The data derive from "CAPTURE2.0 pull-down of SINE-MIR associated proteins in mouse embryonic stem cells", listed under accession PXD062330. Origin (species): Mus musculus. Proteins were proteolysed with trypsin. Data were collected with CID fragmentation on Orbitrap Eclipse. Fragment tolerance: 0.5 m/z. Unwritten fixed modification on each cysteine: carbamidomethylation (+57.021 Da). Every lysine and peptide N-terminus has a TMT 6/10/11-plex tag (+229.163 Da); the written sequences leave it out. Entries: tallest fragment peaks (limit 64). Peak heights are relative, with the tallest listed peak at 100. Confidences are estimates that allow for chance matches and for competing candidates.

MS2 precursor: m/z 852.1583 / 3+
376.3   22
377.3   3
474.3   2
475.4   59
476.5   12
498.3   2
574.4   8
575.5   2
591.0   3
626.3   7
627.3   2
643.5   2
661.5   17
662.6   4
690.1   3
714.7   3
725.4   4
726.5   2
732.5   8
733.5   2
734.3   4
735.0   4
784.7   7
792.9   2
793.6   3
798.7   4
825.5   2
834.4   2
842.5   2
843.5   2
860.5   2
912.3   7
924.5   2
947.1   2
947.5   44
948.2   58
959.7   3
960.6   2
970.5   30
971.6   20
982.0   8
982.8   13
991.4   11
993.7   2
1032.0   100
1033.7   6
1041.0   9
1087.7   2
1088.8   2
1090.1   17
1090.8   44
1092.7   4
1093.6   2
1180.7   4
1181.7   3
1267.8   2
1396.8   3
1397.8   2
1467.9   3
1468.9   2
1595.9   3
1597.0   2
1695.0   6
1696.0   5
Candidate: LLEQAWPLSEAQVQASVVK - almost certain, 99%
PTMs: only the fixed ones
Theoretical neutral mass: 2553.4572 Da
Error: -1.6 ppm
From protein: Treacle protein (Tcof1, O08784)
Position in protein: 1143-1161
Species: Mus musculus
Order taken from the database: L1-W6, P7-L8
Fragment annotation:
376.3 y1
377.3 y1 iso1
475.4 y2
476.5 y2 iso1
574.4 y3
575.5 y3 iso1
643.5 y4-H2O
661.5 y4
662.6 y4 iso1
690.1 b10-H2O 2+
725.4 b11-H2O 2+
732.5 y5
733.5 y5 iso1
792.9 y13 2+
798.7 b12 2+
860.5 y6
947.5 b15 2+
959.7 y7
960.6 y7 iso1
970.5 b6
971.6 b6 iso1
982.0 b16-H2O 2+
991.4 b16 2+
1032.0 b17-H2O 2+
1041.0 b17 2+
1087.7 y8
1090.1 b18 2+
1180.7 b8
1181.7 b8 iso1
1267.8 b9
1396.8 b10
1397.8 b10 iso1
1467.9 b11
1468.9 b11 iso1
1595.9 b12
1597.0 b12 iso1
1695.0 b13
1696.0 b13 iso1